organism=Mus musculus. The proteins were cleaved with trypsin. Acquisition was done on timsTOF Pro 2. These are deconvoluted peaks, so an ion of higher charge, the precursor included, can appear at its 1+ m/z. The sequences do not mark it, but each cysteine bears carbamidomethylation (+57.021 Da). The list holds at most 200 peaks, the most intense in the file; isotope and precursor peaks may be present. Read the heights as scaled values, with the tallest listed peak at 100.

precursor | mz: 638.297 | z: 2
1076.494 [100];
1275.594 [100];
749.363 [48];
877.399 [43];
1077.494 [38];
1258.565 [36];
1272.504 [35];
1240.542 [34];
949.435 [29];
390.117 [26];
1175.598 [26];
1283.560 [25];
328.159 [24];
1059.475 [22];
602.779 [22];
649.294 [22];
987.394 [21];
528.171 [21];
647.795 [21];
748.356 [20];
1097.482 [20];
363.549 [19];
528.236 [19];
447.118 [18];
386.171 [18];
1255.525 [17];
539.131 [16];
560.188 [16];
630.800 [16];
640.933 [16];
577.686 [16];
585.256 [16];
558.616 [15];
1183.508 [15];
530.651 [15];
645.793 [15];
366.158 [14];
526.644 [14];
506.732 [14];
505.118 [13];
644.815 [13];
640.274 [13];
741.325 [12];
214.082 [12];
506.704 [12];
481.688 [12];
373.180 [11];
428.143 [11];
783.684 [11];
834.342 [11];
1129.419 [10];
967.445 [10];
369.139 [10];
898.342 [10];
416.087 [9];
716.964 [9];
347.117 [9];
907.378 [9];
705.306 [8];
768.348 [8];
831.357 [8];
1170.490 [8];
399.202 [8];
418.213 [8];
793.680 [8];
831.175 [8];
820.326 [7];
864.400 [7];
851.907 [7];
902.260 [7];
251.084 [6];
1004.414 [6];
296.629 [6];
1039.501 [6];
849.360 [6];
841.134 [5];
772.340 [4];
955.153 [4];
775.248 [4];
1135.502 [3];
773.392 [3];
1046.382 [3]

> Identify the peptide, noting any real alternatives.
AQQAEGENSSVR
Match probability: 99%
Other candidates: none

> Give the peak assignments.
b(3) 328.159, b(4) 399.202, b(5) 528.236, b(6) 585.256, y(11)²⁺ 602.779, y(7) 748.356, y(8) 877.399, b(9)-NH3 898.342, y(10)-NH3 1059.475, y(10) 1076.494, y(10) 13C 1077.494, precursor 1275.594

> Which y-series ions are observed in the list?
y7, y8, y10 and y11.

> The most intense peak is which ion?
The signal at m/z 1076.494 is annotated y(10): the last 10 residues (QAEGENSSVR), charge 1+.